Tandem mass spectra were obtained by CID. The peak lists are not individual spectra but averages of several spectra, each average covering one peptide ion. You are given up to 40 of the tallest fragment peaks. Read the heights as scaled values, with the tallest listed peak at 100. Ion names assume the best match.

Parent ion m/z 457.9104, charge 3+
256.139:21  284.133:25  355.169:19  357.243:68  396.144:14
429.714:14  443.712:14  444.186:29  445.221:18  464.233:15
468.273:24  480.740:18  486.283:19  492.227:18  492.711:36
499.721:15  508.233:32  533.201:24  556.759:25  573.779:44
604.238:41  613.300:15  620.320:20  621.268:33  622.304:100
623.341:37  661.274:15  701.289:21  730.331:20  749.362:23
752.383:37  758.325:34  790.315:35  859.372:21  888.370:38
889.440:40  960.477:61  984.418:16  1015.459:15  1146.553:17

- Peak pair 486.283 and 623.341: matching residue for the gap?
  The two peaks differ by 137.058; this matches histidine (H), residue mass 137.059.

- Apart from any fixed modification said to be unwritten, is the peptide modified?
  No, none.

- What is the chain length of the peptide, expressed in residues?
  A total of 11 residues.

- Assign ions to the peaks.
  357.243 (y3 +PLK); 486.283 (y4 +E); 623.341 (y5 +H); 752.383 (y6 +E); 889.440 (y7 +H); 445.221 (y7 2+); 960.477 (y8 +A); 480.740 (y8 2+); 1146.553 (y9 +W); 573.779 (y9 2+); 622.304 (y10 2+ +P); 620.320 (b5); 749.362 (b6 +E); 443.712 (b7 2+ +H); 1015.459 (b8 +E); 508.233 (b8 2+); 556.759 (b9 2+ +P); 613.300 (b10 2+ +L); 468.273 (y4-H2O); 499.721 (b8-NH3 2+); 256.139 (int PW-CO); 284.133 (int PW); 355.169 (int PWA); 396.144 (int EHE); 492.227 (int PWAH); 533.201 (int HEHE); 621.268 (int PWAHE); 758.325 (int PWAHEH)

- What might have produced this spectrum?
  KPWAHEHEPLK
Certainty: secure, 99%

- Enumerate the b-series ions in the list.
  b5, b6, b7, b8, b9 and b10.

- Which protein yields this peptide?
  NADP-dependent malic enzyme, chloroplastic (MOD1, P16243), residues 436 to 446.

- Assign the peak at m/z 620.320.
  m/z: 620.320 | Ion: b5 | Description: the first 5 residues (KPWAH), charge 1+

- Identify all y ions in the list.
  y3, y4, y5, y6, y7, y8, y9 and y10.